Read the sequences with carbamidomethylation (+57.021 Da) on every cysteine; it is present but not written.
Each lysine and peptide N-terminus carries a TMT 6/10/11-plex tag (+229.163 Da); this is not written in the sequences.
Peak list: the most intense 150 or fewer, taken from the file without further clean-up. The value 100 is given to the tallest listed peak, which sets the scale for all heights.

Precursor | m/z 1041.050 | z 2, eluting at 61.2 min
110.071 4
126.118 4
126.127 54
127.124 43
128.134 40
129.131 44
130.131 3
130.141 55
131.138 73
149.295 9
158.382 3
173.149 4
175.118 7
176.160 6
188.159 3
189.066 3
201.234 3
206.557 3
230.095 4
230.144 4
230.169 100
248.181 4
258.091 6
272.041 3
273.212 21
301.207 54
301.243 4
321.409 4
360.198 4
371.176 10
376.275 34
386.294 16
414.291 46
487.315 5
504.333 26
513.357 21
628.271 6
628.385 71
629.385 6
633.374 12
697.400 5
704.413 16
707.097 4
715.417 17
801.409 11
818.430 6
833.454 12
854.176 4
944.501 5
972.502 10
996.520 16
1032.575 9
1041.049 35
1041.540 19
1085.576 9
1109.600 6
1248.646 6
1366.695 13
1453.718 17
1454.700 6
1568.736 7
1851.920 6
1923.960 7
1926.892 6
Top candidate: AIVDSPCIYEAEQK
Probability: 99%
Alternatives: nothing close
PTMs: only the fixed ones | Monoisotopic mass: 2080.0916 Da | Intensity explained: 85% | Bond coverage: 12 of 13 | Order not shown by the fragments: P6-C7
Fragment ions: 126.118 (reporter ion), 126.127 (reporter ion), 127.124 (reporter ion), 128.134 (reporter ion), 129.131 (reporter ion), 130.131 (reporter ion), 130.141 (reporter ion), 131.138 (reporter ion), 230.095 (internal PC-CO), 230.169 (cleaved tag), 258.091 (internal PC), 273.212 (a1), 301.207 (b1), 371.176 (internal PCI), 376.275 (y1), 386.294 (a2), 414.291 (b2), 504.333 (y2), 513.357 (b3), 628.385 (b4), 629.385 (b4 iso1), 633.374 (y3), 697.400 (b5-H2O), 704.413 (y4), 715.417 (b5), 833.454 (y5), 944.501 (a7), 972.502 (b7), 996.520 (y6), 1041.049 (p^2), 1085.576 (b8), 1109.600 (y7), 1248.646 (b9), 1366.695 (y9), 1453.718 (y10), 1568.736 (y11)

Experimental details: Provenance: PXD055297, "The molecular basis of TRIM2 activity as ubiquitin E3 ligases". Species listed for the study: Homo sapiens and Mus musculus. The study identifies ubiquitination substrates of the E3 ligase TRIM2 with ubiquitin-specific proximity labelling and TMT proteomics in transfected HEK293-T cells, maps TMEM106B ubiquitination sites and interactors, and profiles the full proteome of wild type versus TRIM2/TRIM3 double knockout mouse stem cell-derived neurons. Sample details: method: TMT isobaric labelling, high pH reversed-phase fractionation, nanoLC-MS/MS DDA; fraction: fraction 10. The enzyme used for digestion was trypsin. Acquired with HCD fragmentation.